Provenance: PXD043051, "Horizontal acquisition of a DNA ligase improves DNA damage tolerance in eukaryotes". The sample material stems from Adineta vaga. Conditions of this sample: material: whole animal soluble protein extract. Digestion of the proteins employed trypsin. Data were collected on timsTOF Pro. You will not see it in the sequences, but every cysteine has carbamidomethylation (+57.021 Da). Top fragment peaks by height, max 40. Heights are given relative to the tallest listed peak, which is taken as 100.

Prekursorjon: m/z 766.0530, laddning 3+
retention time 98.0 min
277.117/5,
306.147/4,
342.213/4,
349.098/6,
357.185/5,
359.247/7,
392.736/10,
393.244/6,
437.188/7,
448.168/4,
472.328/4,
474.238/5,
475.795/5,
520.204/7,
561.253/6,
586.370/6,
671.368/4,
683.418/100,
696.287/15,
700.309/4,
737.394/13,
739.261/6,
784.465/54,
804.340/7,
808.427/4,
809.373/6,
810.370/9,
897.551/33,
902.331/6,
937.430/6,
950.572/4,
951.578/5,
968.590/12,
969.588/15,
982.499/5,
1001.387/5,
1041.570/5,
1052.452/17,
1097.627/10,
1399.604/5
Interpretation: TFGMCVLQDFEALTPNLLAR
Certainty: very strong, 99%
Theoretical neutral mass: 2295.1392 Da
Share of listed intensity explained: 75%
Interpreted peaks: 683.418 y6, 784.465 y7, 897.551 y8, 1052.452 b9, 696.287 b6, 968.590 y9, 1097.627 y10, 392.736 y7++, 437.188 b4, 520.204 int(QDFE), 586.370 y5, 937.430 b8, 349.098 int(GMC), 809.373 b7, 475.795 y9-H2O++, 951.578 y9-NH3, 1399.604 b12, 277.117 int(FE), 950.572 y9-H2O, 671.368 y12-H2O++, 342.213 y6++, 448.168 int(GMCV), 306.147 b3, 472.328 y4